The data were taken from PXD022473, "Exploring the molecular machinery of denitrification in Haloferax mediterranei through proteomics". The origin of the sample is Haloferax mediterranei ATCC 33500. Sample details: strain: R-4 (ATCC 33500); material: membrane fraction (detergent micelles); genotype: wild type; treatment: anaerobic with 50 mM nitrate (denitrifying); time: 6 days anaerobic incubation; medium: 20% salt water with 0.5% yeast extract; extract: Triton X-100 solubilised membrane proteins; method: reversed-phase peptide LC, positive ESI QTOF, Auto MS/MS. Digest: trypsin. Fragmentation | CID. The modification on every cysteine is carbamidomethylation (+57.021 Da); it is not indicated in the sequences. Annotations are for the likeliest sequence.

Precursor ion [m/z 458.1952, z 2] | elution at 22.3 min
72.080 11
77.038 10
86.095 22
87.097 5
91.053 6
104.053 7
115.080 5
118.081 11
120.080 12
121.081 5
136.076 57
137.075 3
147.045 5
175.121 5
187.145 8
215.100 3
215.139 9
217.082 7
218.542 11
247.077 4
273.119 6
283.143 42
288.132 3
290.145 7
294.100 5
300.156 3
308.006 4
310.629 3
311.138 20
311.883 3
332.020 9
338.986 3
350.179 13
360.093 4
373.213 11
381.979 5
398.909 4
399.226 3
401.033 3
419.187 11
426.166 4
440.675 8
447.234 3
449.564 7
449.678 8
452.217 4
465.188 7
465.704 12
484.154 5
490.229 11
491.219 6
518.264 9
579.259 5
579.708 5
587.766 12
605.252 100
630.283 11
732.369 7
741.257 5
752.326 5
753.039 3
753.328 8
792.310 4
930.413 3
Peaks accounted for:
120.08 → imm F
136.08 → imm Y
175.12 → y1+
273.12 → y2-NH3+
283.14 → a2+
290.15 → y2+
311.14 → b2+
419.19 → y3+
426.17 → b3+
449.68 → p-NH3++
490.23 → y4+
605.25 → y5+
752.33 → y6+
Top candidate: YFDAEDR (0.99)
PTMs: none | Explained intensity: 46% | Bond coverage: 6 of 6 | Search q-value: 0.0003 | Source protein: Preprotein translocase subunit SecG (secG, I3R1M8) | Location: 19-25 | Order not shown by the fragments: none